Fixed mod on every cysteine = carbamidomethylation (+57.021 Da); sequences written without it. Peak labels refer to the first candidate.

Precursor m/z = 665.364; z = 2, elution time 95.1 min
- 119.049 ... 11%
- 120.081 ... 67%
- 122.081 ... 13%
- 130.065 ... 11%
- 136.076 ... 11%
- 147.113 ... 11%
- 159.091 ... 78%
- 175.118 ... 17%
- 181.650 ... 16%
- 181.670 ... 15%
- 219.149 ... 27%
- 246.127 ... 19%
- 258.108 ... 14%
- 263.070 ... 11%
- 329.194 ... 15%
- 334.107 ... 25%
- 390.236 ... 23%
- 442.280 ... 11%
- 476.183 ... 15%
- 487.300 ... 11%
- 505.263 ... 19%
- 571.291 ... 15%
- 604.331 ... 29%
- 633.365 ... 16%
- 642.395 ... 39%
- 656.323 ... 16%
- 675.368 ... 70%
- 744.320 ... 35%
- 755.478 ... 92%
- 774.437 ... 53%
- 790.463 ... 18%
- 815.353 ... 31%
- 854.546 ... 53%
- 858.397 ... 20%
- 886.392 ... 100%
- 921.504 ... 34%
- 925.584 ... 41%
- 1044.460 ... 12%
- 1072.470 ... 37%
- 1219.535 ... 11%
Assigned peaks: 755.478 -> y7; 854.546 -> y8; 925.584 -> y9; 642.395 -> y6; 334.107 -> int(ADM[Oxidation]); 175.118 -> y1; 633.365 -> precursor-CH4SO++; 329.194 -> y3; 476.183 -> b5; 258.108 -> b3; 442.280 -> y4
Leading candidate: AADM[Oxidation]AVLSLLGPR
Estimated probability: 0.99
Molecular formula: C57H100N16O18S
Calculated monoisotopic mass: 1328.7122 Da
Intensity explained: 29%
Observed mass: 1328.713 Da
Likely co-fragmented peptide: RVDDEEAAWFVAVDSGVK, charge 3, m/z 664.99; its peaks: 147.113 -> y1; 390.236 -> y4; 505.263 -> y5; 604.331 -> y6; 675.368 -> y7; 744.320 -> b6; 774.437 -> y8; 815.353 -> b7; 886.392 -> b8; 921.504 -> y9; 1072.470 -> b9; 1219.535 -> b10

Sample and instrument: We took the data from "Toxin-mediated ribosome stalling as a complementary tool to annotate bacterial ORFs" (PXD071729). This one is from Mycobacterium tuberculosis H37Rv. Peptides were generated by digestion with trypsin. Mass spectrometer: Orbitrap Eclipse.